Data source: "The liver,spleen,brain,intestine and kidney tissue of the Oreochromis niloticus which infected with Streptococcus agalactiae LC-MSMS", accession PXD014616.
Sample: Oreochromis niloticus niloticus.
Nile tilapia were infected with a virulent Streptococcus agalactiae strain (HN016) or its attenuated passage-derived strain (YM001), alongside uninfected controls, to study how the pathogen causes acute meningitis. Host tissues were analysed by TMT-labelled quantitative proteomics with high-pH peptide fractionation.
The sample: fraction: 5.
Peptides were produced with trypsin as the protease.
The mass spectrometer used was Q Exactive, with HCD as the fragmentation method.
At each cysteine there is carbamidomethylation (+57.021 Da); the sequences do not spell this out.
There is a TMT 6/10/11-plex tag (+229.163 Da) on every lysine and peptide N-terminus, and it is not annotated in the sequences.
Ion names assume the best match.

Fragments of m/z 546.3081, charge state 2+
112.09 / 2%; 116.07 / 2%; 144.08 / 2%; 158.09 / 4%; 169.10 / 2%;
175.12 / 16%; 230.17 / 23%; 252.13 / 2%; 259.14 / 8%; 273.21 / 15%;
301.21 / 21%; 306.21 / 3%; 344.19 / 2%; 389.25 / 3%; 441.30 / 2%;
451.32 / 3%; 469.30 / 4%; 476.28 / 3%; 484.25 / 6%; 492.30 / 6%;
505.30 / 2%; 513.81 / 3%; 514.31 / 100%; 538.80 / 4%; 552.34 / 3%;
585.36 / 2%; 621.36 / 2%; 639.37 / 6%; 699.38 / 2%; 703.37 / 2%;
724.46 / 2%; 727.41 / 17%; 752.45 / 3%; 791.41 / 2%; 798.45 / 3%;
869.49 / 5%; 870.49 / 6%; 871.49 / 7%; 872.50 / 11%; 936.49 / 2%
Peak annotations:
- 175.12: y1
- 389.25: y3
- 476.28: y4
- 791.41: y7
- 301.21: b1
- 469.30: b3
- 703.37: b5
- 158.09: y1-NH3
- 259.14: y2-NH3
- 727.41: y7-CH4SO
- 552.34: b4-CH4SO
- 639.37: b5-CH4SO
- 752.45: b6-CH4SO
- 273.21: a1
- 441.30: a3
- 514.31: p-CH4SO²⁺
- 112.09: imm. R-NH3
- 230.17: intact tag
Interpretation: APAM[+15.9949]SITR (0.99)
Modifications: oxidation on M4 | Theoretical neutral mass: 1090.6008 Da | Protein match: Keratin 18a, tandem duplicate 1 (krt18a.1, I3JRH6) | Location: 34-41 | Taxon: Oreochromis niloticus